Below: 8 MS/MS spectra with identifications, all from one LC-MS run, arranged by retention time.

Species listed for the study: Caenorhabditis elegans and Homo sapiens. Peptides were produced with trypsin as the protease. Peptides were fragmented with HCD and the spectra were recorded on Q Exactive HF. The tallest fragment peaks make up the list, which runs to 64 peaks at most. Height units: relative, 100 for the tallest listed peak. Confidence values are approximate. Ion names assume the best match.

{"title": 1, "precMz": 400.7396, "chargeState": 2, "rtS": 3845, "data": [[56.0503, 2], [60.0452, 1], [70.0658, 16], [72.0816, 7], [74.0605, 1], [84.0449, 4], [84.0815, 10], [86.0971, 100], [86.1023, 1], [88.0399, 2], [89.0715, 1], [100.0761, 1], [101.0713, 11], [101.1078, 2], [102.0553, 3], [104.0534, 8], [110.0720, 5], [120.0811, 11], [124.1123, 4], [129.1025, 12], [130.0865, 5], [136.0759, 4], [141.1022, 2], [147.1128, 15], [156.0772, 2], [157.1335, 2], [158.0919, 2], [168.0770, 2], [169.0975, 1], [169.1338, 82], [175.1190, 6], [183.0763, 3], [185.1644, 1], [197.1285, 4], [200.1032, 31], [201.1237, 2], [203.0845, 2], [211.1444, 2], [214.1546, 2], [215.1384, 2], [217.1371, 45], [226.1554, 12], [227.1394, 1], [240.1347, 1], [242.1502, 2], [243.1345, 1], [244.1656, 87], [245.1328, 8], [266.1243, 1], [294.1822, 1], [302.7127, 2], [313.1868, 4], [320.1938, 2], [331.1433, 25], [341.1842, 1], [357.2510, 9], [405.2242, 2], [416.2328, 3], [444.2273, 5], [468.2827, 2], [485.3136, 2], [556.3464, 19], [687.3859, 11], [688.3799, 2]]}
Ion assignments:
m/z 147.1128: y1
m/z 244.1656: y2
m/z 357.2510: y3
m/z 485.3136: y4
m/z 556.3464: y5
m/z 687.3859: y6
m/z 245.1328: b2
m/z 444.2273: b4
m/z 129.1025: y1-H2O
m/z 130.0865: y1-NH3
m/z 226.1554: y2-H2O
m/z 227.1394: y2-NH3
m/z 468.2827: y4-NH3
m/z 217.1371: a2
m/z 416.2328: a4
m/z 200.1032: internal-AQ
m/z 203.0845: internal-MA
m/z 211.1444: internal-IP
m/z 214.1546: internal-QI-CO
m/z 242.1502: internal-QI
m/z 313.1868: internal-AQI
m/z 331.1433: internal-MAQ
m/z 70.0658: imm(P)
m/z 84.0449: imm(Q-NH3)
m/z 84.0815: imm(K-NH3)
m/z 86.0971: imm(L/I)
m/z 101.0713: imm(Q)
m/z 101.1078: imm(K)
m/z 104.0534: imm(M)
Likeliest peptide: LMAQIPK
P(correct): 99%

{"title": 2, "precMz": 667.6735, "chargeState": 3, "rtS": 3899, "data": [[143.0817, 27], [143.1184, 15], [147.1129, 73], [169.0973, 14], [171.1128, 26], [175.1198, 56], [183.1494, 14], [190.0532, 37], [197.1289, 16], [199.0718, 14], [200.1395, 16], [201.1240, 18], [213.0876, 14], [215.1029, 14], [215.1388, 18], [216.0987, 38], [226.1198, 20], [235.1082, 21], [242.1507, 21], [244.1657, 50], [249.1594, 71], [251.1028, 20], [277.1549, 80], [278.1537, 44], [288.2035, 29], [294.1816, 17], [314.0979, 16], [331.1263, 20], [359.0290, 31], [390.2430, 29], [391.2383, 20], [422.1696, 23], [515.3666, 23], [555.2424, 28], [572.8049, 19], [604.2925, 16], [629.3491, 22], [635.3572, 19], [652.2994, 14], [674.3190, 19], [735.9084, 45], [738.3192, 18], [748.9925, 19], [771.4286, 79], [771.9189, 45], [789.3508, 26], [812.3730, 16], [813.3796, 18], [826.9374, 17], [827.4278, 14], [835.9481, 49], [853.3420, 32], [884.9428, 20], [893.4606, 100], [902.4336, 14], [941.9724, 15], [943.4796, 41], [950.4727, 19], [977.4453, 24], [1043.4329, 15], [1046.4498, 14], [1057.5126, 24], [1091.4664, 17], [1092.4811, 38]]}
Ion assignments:
m/z 147.1129: y1
m/z 515.3666: y4
m/z 572.8049: y9++
m/z 629.3491: y10++
m/z 735.9084: y12++
m/z 771.4286: y13++
m/z 835.9481: y14++
m/z 893.4606: y15++
m/z 950.4727: y16++
m/z 216.0987: b2
m/z 331.1263: b3
m/z 826.9374: y14-H2O++
m/z 827.4278: y14-NH3++
m/z 884.9428: y15-NH3++
m/z 941.9724: y16-NH3++
m/z 199.0718: b2-NH3
m/z 314.0979: b3-NH3
Likeliest peptide: TNDEANVIRNDDEIRVK
P(correct): 99%

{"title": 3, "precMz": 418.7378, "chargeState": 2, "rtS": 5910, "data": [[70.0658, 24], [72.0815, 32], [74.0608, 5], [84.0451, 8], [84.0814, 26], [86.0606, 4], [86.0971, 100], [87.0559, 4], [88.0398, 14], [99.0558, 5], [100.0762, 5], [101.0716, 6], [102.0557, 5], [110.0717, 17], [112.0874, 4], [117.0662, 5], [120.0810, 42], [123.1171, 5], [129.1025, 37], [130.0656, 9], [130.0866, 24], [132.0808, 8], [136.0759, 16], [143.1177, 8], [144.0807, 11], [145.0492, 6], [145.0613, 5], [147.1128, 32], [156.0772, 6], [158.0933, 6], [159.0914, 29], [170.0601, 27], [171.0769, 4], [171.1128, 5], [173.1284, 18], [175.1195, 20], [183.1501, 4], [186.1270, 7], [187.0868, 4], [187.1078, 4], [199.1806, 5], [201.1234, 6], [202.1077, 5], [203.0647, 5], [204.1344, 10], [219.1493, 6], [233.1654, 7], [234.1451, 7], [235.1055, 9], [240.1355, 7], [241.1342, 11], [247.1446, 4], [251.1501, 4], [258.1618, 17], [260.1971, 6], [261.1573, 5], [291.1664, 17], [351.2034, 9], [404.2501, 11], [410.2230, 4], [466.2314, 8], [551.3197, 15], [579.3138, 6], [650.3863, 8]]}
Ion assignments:
m/z 147.1128: y1
m/z 234.1451: y2
m/z 291.1664: y3
m/z 404.2501: y4
m/z 551.3197: y5
m/z 650.3863: y6
m/z 129.1025: y1-H2O
m/z 130.0866: y1-NH3
m/z 258.1618: a2
m/z 410.2230: precursor-NH3++
m/z 117.0662: internal-GS-CO
m/z 143.1177: internal-IG-CO
m/z 145.0613: internal-GS
m/z 171.1128: internal-IG
m/z 219.1493: internal-VF-CO
m/z 233.1654: internal-FI-CO
m/z 247.1446: internal-VF
m/z 261.1573: internal-FI
m/z 72.0815: imm(V)
m/z 84.0814: imm(K-NH3)
m/z 86.0971: imm(L/I)
m/z 120.0810: imm(F)
m/z 159.0914: imm(W)
Likeliest peptide: WVFIGSK
P(correct): 99%

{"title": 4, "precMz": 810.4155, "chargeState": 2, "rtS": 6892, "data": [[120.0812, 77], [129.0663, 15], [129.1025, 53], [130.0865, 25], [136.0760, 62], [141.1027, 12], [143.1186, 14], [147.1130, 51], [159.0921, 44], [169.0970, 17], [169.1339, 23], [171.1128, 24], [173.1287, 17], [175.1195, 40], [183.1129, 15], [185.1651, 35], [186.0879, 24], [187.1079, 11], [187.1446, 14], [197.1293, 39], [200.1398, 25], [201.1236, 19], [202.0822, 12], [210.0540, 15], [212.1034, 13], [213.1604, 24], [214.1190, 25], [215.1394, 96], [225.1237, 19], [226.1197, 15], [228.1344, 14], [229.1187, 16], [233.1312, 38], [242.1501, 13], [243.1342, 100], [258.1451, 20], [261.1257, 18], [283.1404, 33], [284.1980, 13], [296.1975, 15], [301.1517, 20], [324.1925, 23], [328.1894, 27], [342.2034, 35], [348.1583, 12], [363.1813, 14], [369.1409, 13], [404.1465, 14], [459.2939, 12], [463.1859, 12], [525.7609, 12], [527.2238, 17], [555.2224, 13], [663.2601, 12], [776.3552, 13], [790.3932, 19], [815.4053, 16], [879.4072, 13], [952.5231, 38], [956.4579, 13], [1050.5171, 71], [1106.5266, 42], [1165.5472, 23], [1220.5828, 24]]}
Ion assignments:
m/z 147.1130: y1
m/z 459.2939: y4
m/z 790.3932: y7
m/z 1050.5171: y9
m/z 525.7609: y9++
m/z 1165.5472: y10
m/z 243.1342: b2
m/z 342.2034: b3
m/z 129.1025: y1-H2O
m/z 130.0865: y1-NH3
m/z 258.1451: y2-NH3
m/z 225.1237: b2-H2O
m/z 324.1925: b3-H2O
m/z 215.1394: a2
m/z 328.1894: internal-VLD
m/z 348.1583: internal-PYS
m/z 463.1859: internal-DPYS
m/z 663.2601: internal-PYSDEA
m/z 136.0760: imm(Y)
Likeliest peptide: EIVLDPYSDEALQK
P(correct): 99%

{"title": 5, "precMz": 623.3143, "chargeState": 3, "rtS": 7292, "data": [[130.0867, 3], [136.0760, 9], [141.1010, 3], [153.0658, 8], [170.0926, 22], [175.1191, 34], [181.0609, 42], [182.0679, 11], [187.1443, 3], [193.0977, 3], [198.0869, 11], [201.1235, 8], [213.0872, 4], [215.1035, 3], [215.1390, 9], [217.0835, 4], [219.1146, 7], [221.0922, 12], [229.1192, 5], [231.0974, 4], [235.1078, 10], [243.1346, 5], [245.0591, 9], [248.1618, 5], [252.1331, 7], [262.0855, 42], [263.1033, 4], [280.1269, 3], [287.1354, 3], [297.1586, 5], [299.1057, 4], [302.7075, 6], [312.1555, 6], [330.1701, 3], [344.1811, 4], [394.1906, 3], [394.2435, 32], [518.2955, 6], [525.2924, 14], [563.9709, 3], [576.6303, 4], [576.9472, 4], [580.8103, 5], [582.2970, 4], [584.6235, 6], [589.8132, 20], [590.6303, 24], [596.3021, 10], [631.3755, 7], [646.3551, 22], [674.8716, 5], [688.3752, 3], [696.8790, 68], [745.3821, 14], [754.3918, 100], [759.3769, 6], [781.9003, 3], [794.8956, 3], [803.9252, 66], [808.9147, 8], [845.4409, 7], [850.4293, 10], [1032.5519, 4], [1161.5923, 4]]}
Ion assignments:
m/z 175.1191: y1
m/z 518.2955: y4
m/z 631.3755: y5
m/z 394.2435: y6++
m/z 525.2924: y8++
m/z 589.8132: y9++
m/z 646.3551: y10++
m/z 696.8790: y11++
m/z 754.3918: y12++
m/z 803.9252: y13++
m/z 262.0855: b2
m/z 287.1354: y2-NH3
m/z 1032.5519: y8-NH3
m/z 1161.5923: y9-NH3
m/z 580.8103: y9-H2O++
m/z 745.3821: y12-H2O++
m/z 198.0869: b2-CH4SO
m/z 245.0591: b2-NH3
m/z 297.1586: b3-CH4SO
m/z 187.1443: internal-TL-CO
m/z 215.1035: internal-VD
m/z 215.1390: internal-TL
m/z 217.0835: internal-DT
m/z 235.1078: internal-FD-CO
m/z 243.1346: internal-LE
m/z 263.1033: internal-FD
m/z 344.1811: internal-TLE
Likeliest peptide: NM(ox)VDTLEFDRLTLER
P(correct): 99%

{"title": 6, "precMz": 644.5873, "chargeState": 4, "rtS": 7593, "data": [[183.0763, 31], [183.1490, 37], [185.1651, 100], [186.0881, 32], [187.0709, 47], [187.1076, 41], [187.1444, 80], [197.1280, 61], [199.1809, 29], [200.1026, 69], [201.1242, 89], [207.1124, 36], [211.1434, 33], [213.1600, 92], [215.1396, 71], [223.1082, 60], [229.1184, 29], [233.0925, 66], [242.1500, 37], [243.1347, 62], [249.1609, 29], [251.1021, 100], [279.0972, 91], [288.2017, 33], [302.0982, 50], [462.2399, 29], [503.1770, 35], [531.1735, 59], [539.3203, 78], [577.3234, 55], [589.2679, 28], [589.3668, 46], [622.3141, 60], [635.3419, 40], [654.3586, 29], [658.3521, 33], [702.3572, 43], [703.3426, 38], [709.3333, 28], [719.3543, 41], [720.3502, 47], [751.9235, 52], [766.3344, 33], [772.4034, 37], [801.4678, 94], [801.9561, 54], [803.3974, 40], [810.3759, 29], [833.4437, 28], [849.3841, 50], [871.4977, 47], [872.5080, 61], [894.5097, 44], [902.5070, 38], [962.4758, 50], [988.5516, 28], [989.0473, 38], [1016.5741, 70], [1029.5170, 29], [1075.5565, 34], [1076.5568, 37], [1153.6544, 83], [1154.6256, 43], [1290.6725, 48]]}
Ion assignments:
m/z 288.2017: y2
m/z 589.3668: y5
m/z 1016.5741: y9
m/z 577.3234: y10++
m/z 1290.6725: y11
m/z 751.9235: y13++
m/z 801.4678: y14++
m/z 894.5097: y16++
m/z 988.5516: y18++
m/z 279.0972: b2
m/z 251.1021: a2
m/z 989.0473: y18++ M+1
Likeliest peptide: YDASYSTSVVVIHHNEALSTILR
P(correct): 90%

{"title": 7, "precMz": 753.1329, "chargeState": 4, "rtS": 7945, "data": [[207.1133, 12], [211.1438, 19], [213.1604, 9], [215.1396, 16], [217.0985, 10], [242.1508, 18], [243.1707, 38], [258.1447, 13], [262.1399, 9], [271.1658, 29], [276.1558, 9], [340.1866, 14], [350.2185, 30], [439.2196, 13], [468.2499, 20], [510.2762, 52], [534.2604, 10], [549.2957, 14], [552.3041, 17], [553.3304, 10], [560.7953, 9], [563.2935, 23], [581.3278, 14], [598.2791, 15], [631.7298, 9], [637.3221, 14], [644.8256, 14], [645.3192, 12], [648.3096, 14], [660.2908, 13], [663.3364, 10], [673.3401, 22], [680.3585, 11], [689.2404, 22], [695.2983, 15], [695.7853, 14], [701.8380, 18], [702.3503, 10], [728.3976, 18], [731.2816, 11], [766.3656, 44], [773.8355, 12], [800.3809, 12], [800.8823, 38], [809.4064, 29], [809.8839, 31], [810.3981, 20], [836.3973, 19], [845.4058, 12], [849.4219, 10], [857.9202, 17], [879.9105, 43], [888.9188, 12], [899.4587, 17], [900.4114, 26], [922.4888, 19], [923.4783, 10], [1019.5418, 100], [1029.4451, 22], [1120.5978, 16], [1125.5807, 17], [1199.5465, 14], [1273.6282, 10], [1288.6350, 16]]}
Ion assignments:
m/z 276.1558: y2
m/z 439.2196: y3
m/z 552.3041: y4
m/z 680.3585: y5
m/z 809.4064: y6
m/z 922.4888: y7
m/z 1019.5418: y8
m/z 510.2762: y8++
m/z 1120.5978: y9
m/z 560.7953: y9++
m/z 213.1604: b2
m/z 350.2185: b3
m/z 1125.5807: b9
m/z 563.2935: b9++
m/z 1288.6350: b10
m/z 644.8256: b10++
m/z 673.3401: b11++
m/z 701.8380: b12++
m/z 766.3656: b13++
m/z 809.8839: b14++
m/z 845.4058: b15++
m/z 888.9188: b16++
m/z 258.1447: y2-H2O
m/z 663.3364: y5-NH3
m/z 800.8823: b14-H2O++
m/z 836.3973: b15-H2O++
m/z 879.9105: b16-H2O++
m/z 211.1438: internal-PL
m/z 215.1396: internal-LT
m/z 242.1508: internal-QL
m/z 340.1866: internal-PLE
m/z 581.3278: internal-PLEQL
Likeliest peptide: VLHIDRNNYYGGESASLTPLEQLYEK
P(correct): 99%

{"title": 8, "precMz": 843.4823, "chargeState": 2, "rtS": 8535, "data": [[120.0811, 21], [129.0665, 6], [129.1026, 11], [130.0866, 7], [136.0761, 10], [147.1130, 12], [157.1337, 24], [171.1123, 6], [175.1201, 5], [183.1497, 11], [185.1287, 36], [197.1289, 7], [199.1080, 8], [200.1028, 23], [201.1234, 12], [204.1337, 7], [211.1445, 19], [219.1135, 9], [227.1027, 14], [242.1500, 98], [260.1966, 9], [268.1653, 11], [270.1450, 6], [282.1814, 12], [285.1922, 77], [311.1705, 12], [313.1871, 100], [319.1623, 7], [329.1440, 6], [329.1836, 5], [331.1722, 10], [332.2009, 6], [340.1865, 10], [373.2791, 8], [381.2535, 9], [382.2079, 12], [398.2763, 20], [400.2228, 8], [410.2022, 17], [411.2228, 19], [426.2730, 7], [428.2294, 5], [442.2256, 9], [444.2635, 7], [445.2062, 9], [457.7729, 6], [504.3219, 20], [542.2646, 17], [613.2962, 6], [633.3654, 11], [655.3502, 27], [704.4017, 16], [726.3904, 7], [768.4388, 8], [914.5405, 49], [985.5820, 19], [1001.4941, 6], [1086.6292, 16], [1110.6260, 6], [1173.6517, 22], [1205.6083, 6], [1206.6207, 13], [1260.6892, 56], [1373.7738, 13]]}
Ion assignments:
m/z 147.1130: y1
m/z 260.1966: y2
m/z 373.2791: y3
m/z 504.3219: y4
m/z 633.3654: y5
m/z 704.4017: y6
m/z 914.5405: y8
m/z 457.7729: y8++
m/z 985.5820: y9
m/z 1086.6292: y10
m/z 1173.6517: y11
m/z 1260.6892: y12
m/z 1373.7738: y13
m/z 185.1287: b2
m/z 242.1500: b3
m/z 313.1871: b4
m/z 426.2730: b5
m/z 129.1026: y1-H2O
m/z 130.0866: y1-NH3
m/z 157.1337: a2
m/z 285.1922: a4
m/z 398.2763: a5
m/z 129.0665: internal-AG
m/z 183.1497: internal-PI-CO
m/z 200.1028: internal-AGA
m/z 201.1234: internal-IS
m/z 211.1445: internal-PI
m/z 270.1450: internal-TAP
m/z 282.1814: internal-API
m/z 329.1836: internal-GAIS
m/z 411.2228: internal-PIAE
m/z 542.2646: internal-PIAEM
m/z 655.3502: internal-PIAEML
Likeliest peptide: LAGAISSTAPIAEMLIK
P(correct): 99%